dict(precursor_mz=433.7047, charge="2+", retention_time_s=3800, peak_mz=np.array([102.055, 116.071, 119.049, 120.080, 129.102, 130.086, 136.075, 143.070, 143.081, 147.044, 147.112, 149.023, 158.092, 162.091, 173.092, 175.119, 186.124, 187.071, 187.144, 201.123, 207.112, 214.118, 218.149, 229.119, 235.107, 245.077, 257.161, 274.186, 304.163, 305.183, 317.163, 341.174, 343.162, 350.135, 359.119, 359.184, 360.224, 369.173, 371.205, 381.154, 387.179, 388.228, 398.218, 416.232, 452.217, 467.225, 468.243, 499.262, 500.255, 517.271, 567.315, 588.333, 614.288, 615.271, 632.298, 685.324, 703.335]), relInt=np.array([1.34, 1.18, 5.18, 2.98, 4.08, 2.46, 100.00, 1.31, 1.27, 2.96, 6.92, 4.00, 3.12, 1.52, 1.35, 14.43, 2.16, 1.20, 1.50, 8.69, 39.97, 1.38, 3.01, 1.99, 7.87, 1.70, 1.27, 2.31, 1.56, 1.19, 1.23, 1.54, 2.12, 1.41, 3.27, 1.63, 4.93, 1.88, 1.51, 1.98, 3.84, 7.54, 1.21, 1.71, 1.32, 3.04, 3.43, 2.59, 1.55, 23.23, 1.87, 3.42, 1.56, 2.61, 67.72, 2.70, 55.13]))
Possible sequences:
- YADENVR	0.99
Modified residues: none
Chemical formula: C36H55N11O14
Theoretical neutral mass: 865.3930 Da
Precursor mass error: +2.1 ppm
Backbone bonds with an ion: 6 of 6
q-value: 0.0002
Source protein: Large ribosomal subunit protein uL6 (rplF, Q9KNZ9)
Protein positions: 164-170
Protein's organism: Vibrio cholerae
Precursor neutral mass: 865.395 Da
Residues the ladder does not order: none
Interpreted peaks: 102.055 [immonium E]; 136.075 [immonium Y]; 158.092 [y1-NH3]; 175.119 [y1]; 186.124 [internal NV-CO]; 187.071 [internal AD]; 207.112 [a2]; 214.118 [internal NV]; 235.107 [b2]; 245.077 [internal DE]; 257.161 [y2-NH3]; 274.186 [y2]; 343.162 [y6-H2O++]; 350.135 [b3]; 359.119 [internal DEN]; 371.205 [y3-NH3]; 388.228 [y3]; 499.262 [y4-H2O]; 517.271 [y4]; 614.288 [y5-H2O]; 615.271 [y5-NH3]; 632.298 [y5]; 685.324 [y6-H2O]; 703.335 [y6]

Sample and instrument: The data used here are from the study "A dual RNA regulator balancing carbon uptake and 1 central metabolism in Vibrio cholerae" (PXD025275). Species: Vibrio cholerae O1 biovar El Tor str. N16961. Experimental condition: material: cell lysate immunoprecipitate; genotype: wild type with SPA-tagged vcdP over-expression plasmid; treatment: anti-FLAG pull-down; medium: LB; time: mid-log phase. Peptides were produced with trypsin as the protease. These are HCD spectra acquired on Q Exactive Plus.